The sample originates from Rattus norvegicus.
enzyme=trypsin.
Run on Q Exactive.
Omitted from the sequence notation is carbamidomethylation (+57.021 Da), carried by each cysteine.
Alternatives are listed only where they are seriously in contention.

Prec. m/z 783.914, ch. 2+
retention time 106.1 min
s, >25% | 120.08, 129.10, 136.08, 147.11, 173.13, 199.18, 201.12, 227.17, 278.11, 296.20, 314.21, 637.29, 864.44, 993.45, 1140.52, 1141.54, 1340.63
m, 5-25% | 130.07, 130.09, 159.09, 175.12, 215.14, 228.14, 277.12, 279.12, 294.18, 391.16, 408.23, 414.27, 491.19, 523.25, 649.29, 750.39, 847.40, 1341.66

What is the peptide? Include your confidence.
LLSIFENINDNFK, 99%

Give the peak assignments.
* 120.08 = immonium F
* 129.10 = y1-H2O+
* 130.09 = y1-NH3+
* 147.11 = y1+
* 173.13 = internal LS-CO
* 199.18 = a2+
* 201.12 = internal LS
* 227.17 = b2+
* 228.14 = internal NI
* 277.12 = internal FE
* 294.18 = y2+
* 296.20 = b3-H2O+
* 314.21 = b3+
* 391.16 = internal FEN
* 408.23 = y3+
* 523.25 = y4+
* 637.29 = y5+
* 750.39 = y6+
* 847.40 = y7-NH3+
* 864.44 = y7+
* 993.45 = y8+
* 1140.52 = y9+
* 1340.63 = y11+

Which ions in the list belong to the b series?
b2 and b3.

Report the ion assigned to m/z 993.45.
Identity of m/z 993.45: y8+ - the last 8 residues (ENINDNFK), charge 1+.

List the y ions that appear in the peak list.
y1, y2, y3, y4, y5, y6, y7, y8, y9 and y11.